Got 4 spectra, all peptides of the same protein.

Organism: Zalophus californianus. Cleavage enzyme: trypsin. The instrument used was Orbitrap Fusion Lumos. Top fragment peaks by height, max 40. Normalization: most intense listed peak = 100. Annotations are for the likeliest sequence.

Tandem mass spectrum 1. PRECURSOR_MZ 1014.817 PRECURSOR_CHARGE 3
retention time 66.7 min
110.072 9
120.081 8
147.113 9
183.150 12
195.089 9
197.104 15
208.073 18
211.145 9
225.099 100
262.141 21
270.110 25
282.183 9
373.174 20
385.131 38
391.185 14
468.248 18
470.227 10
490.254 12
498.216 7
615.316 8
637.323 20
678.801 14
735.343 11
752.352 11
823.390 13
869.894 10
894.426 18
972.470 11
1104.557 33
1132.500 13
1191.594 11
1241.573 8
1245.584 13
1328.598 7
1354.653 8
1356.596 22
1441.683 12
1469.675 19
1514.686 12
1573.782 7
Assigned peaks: 110.072 is immonium H | 120.081 is immonium F | 147.113 is y1+ | 183.150 is internal-LP-CO | 197.104 is a2+ | 211.145 is internal-LP | 225.099 is b2+ | 262.141 is y2+ | 270.110 is internal-PGD | 282.183 is internal-PLA | 373.174 is y3-H2O+ | 385.131 is b3+ | 391.185 is y3+ | 468.248 is internal-PLAAD | 470.227 is internal-PGDLS | 490.254 is y4+ | 498.216 is b4+ | 615.316 is internal-PLAADF | 637.323 is y5+ | 678.801 is b11++ | 735.343 is b12++ | 752.352 is y6+ | 823.390 is y7+ | 869.894 is b15++ | 894.426 is y8+ | 1104.557 is y10+ | 1191.594 is y11+ | 1328.598 is a11+ | 1356.596 is b11+ | 1441.683 is a12+ | 1469.675 is b12+ | 1573.782 is y15+
Interpretation: SHC[+57.0215]LTEVERDELPGDLSPLAADFVEDK
Match confidence: very strong

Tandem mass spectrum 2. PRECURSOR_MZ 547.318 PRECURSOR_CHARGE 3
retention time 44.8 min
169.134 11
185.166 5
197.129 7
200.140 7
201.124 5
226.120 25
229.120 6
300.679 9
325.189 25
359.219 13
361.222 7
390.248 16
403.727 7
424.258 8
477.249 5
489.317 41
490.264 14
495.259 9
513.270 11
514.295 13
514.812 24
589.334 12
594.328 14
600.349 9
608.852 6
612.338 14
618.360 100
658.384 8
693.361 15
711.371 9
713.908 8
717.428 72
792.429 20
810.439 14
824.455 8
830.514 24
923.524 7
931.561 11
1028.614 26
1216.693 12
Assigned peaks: 169.134 is a2+ | 197.129 is b2+ | 201.124 is internal-VE-CO | 226.120 is internal-PQ | 229.120 is internal-VE | 300.679 is y5-H2O++ | 325.189 is b3+ | 359.219 is y6++ | 390.248 is y3+ | 424.258 is b4+ | 489.317 is y4+ | 513.270 is internal-PQVST | 514.295 is y14+++ | 514.812 is y9++ | 594.328 is b6-H2O+ | 600.349 is y5-H2O+ | 608.852 is y11++ | 612.338 is b6+ | 618.360 is y5+ | 658.384 is y12++ | 713.908 is y13-NH3++ | 717.428 is y6+ | 792.429 is b8-H2O+ | 810.439 is b8+ | 830.514 is y7+ | 923.524 is b9+ | 931.561 is y8+ | 1028.614 is y9+ | 1216.693 is y11+
Interpretation: VPQVSTPTLVEVSRK
Match confidence: strong

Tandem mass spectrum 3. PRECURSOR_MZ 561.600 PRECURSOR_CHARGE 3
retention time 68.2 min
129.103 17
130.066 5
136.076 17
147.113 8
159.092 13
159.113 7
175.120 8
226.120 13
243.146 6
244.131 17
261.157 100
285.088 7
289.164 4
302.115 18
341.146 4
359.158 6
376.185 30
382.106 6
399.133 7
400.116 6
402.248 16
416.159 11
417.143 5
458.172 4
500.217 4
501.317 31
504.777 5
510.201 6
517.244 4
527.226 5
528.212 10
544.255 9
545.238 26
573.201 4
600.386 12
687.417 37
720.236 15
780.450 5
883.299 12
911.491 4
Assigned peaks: 136.076 is immonium Y | 175.120 is y1+ | 289.164 is y2+ | 402.248 is y3+ | 458.172 is internal-PC[+57.0215]AE | 501.317 is y4+ | 573.201 is internal-PC[+57.0215]AED | 600.386 is y5+ | 687.417 is y6+ | 720.236 is b6+ | 883.299 is b7+
Interpretation: M[+15.9949]PC[+57.0215]AEDYLSVVLNR
Match confidence: very strong

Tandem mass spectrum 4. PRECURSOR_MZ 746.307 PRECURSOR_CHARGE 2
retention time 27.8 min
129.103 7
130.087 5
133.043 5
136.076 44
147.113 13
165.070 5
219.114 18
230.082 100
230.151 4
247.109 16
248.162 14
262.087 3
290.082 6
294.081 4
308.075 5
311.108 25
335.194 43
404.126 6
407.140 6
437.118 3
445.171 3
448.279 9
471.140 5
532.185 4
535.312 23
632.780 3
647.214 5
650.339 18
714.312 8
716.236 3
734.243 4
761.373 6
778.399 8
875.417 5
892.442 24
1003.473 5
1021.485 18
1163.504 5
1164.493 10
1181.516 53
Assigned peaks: 129.103 is y1-H2O+ | 130.087 is y1-NH3+ | 133.043 is immonium C(cam) | 136.076 is immonium Y | 147.113 is y1+ | 230.151 is y2-H2O+ | 247.109 is b2-CH4SO+ | 248.162 is y2+ | 262.087 is internal-C[+57.0215]E-CO | 290.082 is internal-C[+57.0215]E | 308.075 is internal-M[+15.9949]C[+57.0215] | 311.108 is b2+ | 335.194 is y3+ | 404.126 is internal-C[+57.0215]EN | 407.140 is b3-CH4SO+ | 437.118 is internal-M[+15.9949]C[+57.0215]E | 445.171 is internal-NQDS | 448.279 is y4+ | 471.140 is b3+ | 532.185 is internal-C[+57.0215]ENQ | 535.312 is y5+ | 650.339 is y6+ | 714.312 is prec-CH4SO++ | 761.373 is y7-NH3+ | 778.399 is y7+ | 875.417 is y8-NH3+ | 892.442 is y8+ | 1003.473 is y9-H2O+ | 1021.485 is y9+ | 1163.504 is y10-H2O+ | 1164.493 is y10-NH3+ | 1181.516 is y10+
Interpretation: YM[+15.9949]C[+57.0215]ENQDSISTK
Match confidence: very strong

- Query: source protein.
  Albumin (ALB, A0A6J2DJK1).

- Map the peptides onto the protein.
  YMCENQDSISTK (287-298), SHCLTEVERDELPGDLSPLAADFVEDK (311-337), VPQVSTPTLVEVSRK (439-453), MPCAEDYLSVVLNR (470-483).

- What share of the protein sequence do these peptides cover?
  Sequence coverage is 11% (68 of 608 residues).